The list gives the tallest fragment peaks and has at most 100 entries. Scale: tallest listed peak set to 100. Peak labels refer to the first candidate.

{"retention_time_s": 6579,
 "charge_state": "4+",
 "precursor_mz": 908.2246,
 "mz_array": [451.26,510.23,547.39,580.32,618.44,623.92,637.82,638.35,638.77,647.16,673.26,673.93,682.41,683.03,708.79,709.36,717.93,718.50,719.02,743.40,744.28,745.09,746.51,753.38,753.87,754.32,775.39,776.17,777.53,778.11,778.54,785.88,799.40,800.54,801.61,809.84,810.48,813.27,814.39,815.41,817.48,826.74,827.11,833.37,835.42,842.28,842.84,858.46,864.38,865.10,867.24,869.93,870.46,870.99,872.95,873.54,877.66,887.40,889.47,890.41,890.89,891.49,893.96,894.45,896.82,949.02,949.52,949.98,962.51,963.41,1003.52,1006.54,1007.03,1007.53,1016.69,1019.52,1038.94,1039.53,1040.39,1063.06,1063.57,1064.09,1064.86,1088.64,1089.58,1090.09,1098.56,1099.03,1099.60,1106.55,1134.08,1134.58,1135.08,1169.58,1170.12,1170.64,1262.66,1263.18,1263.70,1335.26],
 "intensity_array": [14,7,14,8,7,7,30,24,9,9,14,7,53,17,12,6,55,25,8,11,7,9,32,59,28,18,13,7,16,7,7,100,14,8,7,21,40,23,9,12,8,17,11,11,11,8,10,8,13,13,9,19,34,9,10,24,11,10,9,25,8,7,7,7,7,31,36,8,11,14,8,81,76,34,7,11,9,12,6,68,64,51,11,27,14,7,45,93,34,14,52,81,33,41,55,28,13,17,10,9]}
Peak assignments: 743.40: y7, 870.46: y16(2+), 949.02: y18(2+) +AS, 1006.54: y19(2+) +D, 1063.06: y20(2+) +I, 1099.03: y21(2+) +A, 1134.58: y22(2+) +A, 1170.12: y23(2+) +A, 1262.66: y24(2+) +W, 842.28: y24(3+), 890.41: y26(3+) +GS, 618.44: b3 +[TMTpro]-LEA, 746.51: b5 +GA, 833.37: b6 +S, 962.51: b7 +E, 1019.52: b8 +G, 1106.55: b9 +S, 1003.52: b18(2+), 1038.94: b19(2+) +A, 815.41: b6-H2O, 1088.64: b9-H2O, 893.96: b16-H2O(2+), 547.39: b2 or y5, 1089.58: b9-H2O 13C
Candidate peptides:
#1 [TMTpro]-LEAGASEGSWAAAIDASNALVDDLVRPVSEVGR (confidence 99%)
Modified residues: a TMTpro tag on the N-terminus
Monoisotopic mass: 3628.8658 Da
Protein match: Circadian input-output histidine kinase CikA (KY5_5876, A0A291QHD3)
Neutral mass: 3628.869 Da
Residues the ladder does not order: L1-A3, G4-A5, A16-S17, L20-R26, P27-R33

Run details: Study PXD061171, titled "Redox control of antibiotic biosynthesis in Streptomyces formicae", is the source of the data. The biological material was derived from Streptomyces formicae. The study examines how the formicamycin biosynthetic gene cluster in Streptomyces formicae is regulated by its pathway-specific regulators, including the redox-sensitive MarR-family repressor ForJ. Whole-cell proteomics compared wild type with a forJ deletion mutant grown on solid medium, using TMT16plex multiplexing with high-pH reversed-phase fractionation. Experimental condition: material: whole-cell biomass; medium: SFM agar; time: 5 days growth. Cleaved with trypsin. How were the spectra acquired? On Orbitrap Eclipse, using CID. Fragment tolerance: 0.5 m/z.